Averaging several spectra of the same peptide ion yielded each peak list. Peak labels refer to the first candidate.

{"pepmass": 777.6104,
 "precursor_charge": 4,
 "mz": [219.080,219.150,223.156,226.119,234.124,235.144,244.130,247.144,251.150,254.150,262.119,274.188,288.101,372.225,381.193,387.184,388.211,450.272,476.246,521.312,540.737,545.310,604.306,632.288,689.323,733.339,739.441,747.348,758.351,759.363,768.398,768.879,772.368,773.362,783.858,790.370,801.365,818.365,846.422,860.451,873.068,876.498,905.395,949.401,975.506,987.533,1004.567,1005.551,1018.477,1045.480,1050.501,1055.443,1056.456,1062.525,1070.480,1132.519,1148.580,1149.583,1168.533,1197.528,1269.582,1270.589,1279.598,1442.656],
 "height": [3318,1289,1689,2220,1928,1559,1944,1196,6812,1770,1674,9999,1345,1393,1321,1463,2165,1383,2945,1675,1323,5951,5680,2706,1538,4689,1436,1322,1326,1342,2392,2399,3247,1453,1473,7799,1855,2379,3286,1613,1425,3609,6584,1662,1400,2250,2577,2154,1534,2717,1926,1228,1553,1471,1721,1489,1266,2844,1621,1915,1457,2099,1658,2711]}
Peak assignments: 274.188 [y2], 476.246 [y4], 604.306 [y5], 733.339 [y6], 790.370 [y7], 905.395 [y8], 1018.477 [y9], 1132.519 [y10], 1279.598 [y11], 1442.656 [y12], 1070.480 [y18++], 1168.533 [y20++], 387.184 [b4], 772.368 [b7], 783.858 [b14++], 1045.480 [b18++], 773.362 [b20+++], 254.150 [b3-H2O], 1197.528 [b11-NH3], 234.124 [int(FN-CO)], 244.130 [int(DK)], 262.119 [int(FN)]
Suggested sequence: ATVDKPC(+57.02)PVN(+0.98)MTNHVYFNLDGEQSDVR
P(correct): 65%
Other possibilities: ATVDKPC(+57.02)PVNMTN(+0.98)HVYFNLDGEQSDVR, 35%
Positional isomers that this scan does not fully resolve.
Species: Escherichia coli

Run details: Sample origin: Escherichia coli. The method of fragmentation was HCD.